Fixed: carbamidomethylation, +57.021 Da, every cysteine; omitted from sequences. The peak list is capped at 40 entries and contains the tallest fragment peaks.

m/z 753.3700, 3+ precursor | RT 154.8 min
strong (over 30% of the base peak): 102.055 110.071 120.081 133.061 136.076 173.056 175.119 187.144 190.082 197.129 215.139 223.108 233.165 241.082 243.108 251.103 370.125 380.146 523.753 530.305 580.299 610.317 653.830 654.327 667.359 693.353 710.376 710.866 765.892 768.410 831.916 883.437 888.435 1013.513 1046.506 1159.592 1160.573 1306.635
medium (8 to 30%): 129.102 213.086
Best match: [-17.0265]-QEELNNQLFLYDTHQNLR
Confidence: almost certain
Other possibilities: none found
Mods: cyclisation to pyroglutamate on the N-terminus; Calculated monoisotopic mass: 2257.0764 Da; Mass error: +5.2 ppm; Bond coverage: 12 of 17; Protein: 1-phosphatidylinositol 4,5-bisphosphate phosphodiesterase gamma-2 (PLCG2, P16885); Protein positions: 1207-1224; Neutral mass: 2257.088 Da; Order not shown by the fragments: Q1-E2, N5-Q7, Q15-L17
Fragment assignments: 120.08: imm(F); 241.08: b2; 370.13: b3; 1046.51: y8; 380.15: internal-YDT; 136.08: imm(Y); 1159.59: y9; 883.44: y7; 710.38: y11(2+); 580.30: y9(2+); 654.33: y10(2+) iso1; 653.83: y10(2+); 102.06: imm(E); 175.12: y1; 888.44: y14(2+); 1306.64: y10; 667.36: y5; 110.07: imm(H); 523.75: y8(2+); 243.11: internal-NQ; 768.41: y6; 530.31: y4; 765.89: y12-17(2+); 213.09: a2

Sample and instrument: Derived from Homo sapiens. Experimental condition: material: formalin-fixed paraffin-embedded tumor tissue; clinical group: diffuse large B-cell lymphoma; mixed: patient tumor and super-SILAC cell line standard; extract: tryptic peptides, strong anion exchange fractionation. The sample was digested using trypsin. Fragmentation type: HCD.